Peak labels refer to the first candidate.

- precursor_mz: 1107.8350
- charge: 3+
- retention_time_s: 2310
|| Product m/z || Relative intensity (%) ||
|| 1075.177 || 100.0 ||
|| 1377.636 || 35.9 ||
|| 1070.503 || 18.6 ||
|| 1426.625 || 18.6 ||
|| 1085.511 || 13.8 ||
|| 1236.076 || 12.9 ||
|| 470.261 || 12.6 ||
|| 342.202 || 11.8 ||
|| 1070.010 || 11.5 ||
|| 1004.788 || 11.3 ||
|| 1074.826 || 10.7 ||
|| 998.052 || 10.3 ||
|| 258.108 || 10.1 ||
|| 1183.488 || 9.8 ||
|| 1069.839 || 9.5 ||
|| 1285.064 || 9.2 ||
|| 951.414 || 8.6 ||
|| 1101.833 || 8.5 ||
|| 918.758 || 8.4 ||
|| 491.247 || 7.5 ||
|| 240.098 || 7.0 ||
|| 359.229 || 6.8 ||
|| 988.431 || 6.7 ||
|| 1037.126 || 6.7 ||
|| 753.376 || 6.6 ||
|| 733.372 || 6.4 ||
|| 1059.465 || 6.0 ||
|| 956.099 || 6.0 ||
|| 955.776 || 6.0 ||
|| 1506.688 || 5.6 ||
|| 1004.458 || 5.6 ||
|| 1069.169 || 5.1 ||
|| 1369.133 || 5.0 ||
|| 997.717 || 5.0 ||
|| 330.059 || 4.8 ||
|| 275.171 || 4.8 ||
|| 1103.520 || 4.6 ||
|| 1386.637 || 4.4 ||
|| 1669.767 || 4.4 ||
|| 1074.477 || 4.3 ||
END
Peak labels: 275.17 [y2+ +QK], 491.25 [y4+ +SE], 733.37 [y6+ +EI], 1183.49 [y10+], 1285.06 [y22++], 1426.63 [y25++ +PGE], 342.20 [b3+ +LVE], 470.26 [b4+ +Q], 753.38 [b7+ +PGE], 1070.01 [b19++], 1085.51 [y10-H3PO4+], 1236.08 [y22-H3PO4++], 1377.64 [y25-H3PO4++], 1075.18 [precursor-H3PO4+++], 1101.83 [precursor-H2O+++], 240.10 [internal EQ-H2O], 258.11 [internal EQ], 1070.50 [b19++ iso1]
Candidates, best first:
1) LVEQPGEPAKEDEDEESKKPAS[Phospho]DEISEQK (0.85)
2) none of these (0.15)
Elemental formula: C135H218N35O60P; Monoisotopic mass: 3320.4821 Da; Error: +0.3 ppm; Backbone bonds with an ion: 7 of 28; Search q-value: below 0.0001; Measured neutral mass: 3320.483 Da

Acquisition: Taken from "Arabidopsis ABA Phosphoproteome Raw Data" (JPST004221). The sample comes from Arabidopsis thaliana. Sample conditions: strain: Col-0; genotype: wild type; material: shoot; treatment: abscisic acid (ABA); dose: 50 µM; time: 90 min; extract: phosphopeptide enrichment (HAMMOC). The peptides result from digestion with trypsin. Which instrument and fragmentation? Q Exactive and HCD.